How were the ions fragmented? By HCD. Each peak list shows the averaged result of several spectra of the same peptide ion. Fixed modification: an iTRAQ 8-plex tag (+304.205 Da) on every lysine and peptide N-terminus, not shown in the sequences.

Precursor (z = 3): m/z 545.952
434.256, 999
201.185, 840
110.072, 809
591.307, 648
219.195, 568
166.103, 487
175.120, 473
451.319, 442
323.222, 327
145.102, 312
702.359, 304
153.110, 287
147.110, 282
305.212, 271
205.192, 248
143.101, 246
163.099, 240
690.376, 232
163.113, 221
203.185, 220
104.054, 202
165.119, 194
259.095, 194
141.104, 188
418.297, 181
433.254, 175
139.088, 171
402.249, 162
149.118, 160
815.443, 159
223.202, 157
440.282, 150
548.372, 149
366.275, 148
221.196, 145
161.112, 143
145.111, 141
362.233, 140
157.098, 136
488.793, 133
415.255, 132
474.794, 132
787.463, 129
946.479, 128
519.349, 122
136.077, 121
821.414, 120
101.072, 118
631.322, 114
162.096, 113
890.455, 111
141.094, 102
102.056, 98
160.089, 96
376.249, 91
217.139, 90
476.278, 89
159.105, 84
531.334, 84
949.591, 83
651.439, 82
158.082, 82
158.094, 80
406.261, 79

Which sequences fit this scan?
GNDVMIANDNLR
Reliability: firm

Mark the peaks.
104.054 is imm M | 158.094 is y1-NH3+ | 175.120 is y1+ | 305.212 is cleaved tag | 362.233 is b1+ | 402.249 is y3+ | 476.278 is b2+ | 591.307 is b3+ | 631.322 is y5+ | 690.376 is b4+ | 702.359 is y6+ | 815.443 is y7+ | 821.414 is b5+ | 946.479 is y8+

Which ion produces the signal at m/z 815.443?
m/z 815.443, ion y7+, the last 7 residues (IANDNLR), charge 1+.

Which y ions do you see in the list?
y1, y3, y5, y6, y7 and y8.

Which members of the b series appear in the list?
b1, b2, b3, b4 and b5.